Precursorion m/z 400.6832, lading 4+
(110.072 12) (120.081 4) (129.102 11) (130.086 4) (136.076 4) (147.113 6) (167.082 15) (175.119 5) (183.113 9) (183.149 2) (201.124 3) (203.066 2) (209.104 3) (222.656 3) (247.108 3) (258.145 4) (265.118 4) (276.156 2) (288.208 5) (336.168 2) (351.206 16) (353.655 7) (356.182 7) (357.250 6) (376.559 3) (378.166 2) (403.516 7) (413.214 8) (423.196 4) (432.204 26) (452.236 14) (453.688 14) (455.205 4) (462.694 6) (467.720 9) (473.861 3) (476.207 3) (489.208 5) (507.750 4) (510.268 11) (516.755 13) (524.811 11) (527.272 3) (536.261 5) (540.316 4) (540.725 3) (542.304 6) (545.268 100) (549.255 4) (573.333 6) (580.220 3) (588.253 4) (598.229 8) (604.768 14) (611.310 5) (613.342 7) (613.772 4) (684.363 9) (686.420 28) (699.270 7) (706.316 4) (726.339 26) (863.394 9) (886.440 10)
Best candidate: EMLEYAHDTPHEK, 99%
Modifications: none
Formula: C69H102N18O24S
Error: +0.1 ppm
Neutral mass: 1598.704 Da
Peak identities:
- y(1), 147.113
- y(2), 276.156
- y(3), 413.214
- y(4), 510.268
- y(5), 611.310
- y(6), 726.339
- y(7), 863.394
- y(7)^2+, 432.204
- y(8)^2+, 467.720
- y(9)^2+, 549.255
- y(10)^2+, 613.772
- y(1)-H2O, 129.102
- y(1)-NH3, 130.086
- y(2)-H2O, 258.145
- y(7)-H2O^2+, 423.196
- y(10)-H2O^2+, 604.768
- internal TPH, 336.168
- imm H, 110.072
- imm Y, 136.076

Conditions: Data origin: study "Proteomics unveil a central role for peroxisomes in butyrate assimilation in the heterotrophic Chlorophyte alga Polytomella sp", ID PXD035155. The analysed material came from Polytomella sp. SAG 198.80. Conditions of this sample: strain: SAG 198.80; material: cells; medium: HBP medium with butyrate (1 gC/L); time: exponential growth phase. Proteins were digested with trypsin. Acquisition instrument: Q Exactive HF.